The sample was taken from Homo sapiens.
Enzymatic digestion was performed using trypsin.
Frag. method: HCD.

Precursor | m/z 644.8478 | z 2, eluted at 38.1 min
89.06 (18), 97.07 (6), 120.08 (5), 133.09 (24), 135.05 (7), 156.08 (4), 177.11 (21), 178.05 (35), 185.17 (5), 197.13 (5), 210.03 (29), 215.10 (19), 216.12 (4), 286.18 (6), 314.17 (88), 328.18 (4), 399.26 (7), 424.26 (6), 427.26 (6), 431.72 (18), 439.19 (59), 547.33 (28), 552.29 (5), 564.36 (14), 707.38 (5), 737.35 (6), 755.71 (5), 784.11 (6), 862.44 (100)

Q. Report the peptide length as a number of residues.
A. 12 residues.

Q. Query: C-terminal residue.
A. The residue is histidine (H).

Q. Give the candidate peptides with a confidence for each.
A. VDVIPVNLPGEH
ID confidence: secure

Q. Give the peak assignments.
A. 156.08: y1, 197.13: internal PV, 215.10: b2, 286.18: a3, 314.17: b3, 399.26: a4, 424.26: internal IPVN, 427.26: b4, 431.72: y8^2, 439.19: y4, 552.29: y5, 862.44: y8

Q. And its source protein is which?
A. Fibronectin (FN1, P02751), residues 939 to 950.